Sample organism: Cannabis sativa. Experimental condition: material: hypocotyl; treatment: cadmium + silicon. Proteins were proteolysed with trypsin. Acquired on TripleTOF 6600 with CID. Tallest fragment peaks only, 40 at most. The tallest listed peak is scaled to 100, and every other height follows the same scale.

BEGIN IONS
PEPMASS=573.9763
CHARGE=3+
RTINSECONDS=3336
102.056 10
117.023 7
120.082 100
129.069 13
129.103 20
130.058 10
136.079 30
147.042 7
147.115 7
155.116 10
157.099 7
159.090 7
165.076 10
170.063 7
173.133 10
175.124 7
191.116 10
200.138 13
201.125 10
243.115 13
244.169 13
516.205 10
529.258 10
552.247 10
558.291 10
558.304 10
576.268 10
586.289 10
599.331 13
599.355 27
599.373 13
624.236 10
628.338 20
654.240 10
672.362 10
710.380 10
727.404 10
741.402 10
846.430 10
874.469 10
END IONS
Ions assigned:
immonium F 120.082
y6 599.355
y1-H2O 129.103
b7 628.338
y2 244.169
immonium E 102.056
b2 201.125
b6 529.258
y7-NH3 710.380
y7 727.404
b9 846.430
y8 874.469
y1 147.115
Rank 1: ISGAEAVAFFQGANLPK (0.99)
Monoisotopic mass: 1718.8992 Da | Error: +4.6 ppm | Intensity explained: 47% | Bonds covered: 8 of 16 | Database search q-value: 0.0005 | Observed mass: 1718.907 Da